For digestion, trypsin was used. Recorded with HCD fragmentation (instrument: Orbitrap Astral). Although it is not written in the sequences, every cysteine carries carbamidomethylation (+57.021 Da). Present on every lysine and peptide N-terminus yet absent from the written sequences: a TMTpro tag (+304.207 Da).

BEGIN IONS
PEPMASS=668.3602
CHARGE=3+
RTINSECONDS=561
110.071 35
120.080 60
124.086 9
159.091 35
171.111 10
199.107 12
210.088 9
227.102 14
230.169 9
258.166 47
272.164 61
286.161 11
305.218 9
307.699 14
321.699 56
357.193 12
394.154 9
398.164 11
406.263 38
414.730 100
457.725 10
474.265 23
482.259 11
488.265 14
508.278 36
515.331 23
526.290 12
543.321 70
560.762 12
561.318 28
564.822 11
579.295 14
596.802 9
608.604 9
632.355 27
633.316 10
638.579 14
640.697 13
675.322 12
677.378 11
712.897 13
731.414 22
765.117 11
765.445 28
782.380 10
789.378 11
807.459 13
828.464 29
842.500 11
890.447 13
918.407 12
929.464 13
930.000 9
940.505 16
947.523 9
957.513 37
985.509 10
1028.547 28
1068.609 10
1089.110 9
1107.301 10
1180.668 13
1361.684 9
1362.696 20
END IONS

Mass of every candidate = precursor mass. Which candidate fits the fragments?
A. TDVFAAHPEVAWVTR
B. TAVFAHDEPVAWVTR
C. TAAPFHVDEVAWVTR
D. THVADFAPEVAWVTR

It's D: THVADFAPEVAWVTR. Matched b and y ions: 5 for A, 6 for B, 4 for C and 13 for D.

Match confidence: high, 99%
Peak labels:
110.071  imm(H)
120.080  imm(F)
159.091  imm(W)
171.111  internal VA
199.107  internal PE-CO
227.102  internal PE
272.164  b2²⁺
321.699  b3²⁺
357.193  internal VAW
406.263  b1
414.730  b5²⁺
488.265  b6²⁺
515.331  a2
543.321  b2
561.318  y4
632.355  y5
731.414  y6
828.464  b5
940.505  y8-NH3
957.513  y8
1028.547  y9
1361.684  y12